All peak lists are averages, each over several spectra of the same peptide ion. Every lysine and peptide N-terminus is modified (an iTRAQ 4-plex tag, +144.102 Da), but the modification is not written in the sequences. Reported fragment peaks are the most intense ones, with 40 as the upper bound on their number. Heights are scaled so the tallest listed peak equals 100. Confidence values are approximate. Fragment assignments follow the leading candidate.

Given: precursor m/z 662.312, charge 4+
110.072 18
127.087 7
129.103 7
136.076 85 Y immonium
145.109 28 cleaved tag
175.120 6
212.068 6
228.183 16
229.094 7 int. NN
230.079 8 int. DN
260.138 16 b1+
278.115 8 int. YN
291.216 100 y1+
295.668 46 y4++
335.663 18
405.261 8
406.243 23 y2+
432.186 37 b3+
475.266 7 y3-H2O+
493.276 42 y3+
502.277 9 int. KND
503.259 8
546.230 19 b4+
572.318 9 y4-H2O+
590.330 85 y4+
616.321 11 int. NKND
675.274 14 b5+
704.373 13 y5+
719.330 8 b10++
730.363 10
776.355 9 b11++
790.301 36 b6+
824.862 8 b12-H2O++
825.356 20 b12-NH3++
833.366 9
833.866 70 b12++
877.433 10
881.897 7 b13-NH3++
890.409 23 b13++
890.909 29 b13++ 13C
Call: DGDNEDFNNKNDLYNPSDK
How sure: secure
Modified residues: only the fixed ones
Elemental formula: C103[13C]9H168N29[15N]3O42
Intensity explained: 86%
Backbone bonds with an ion: 14 of 18
Residues whose order the peaks leave open: G2-D3, F7-K10

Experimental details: Species of origin: Plasmodium falciparum. Fragmentation mode: HCD.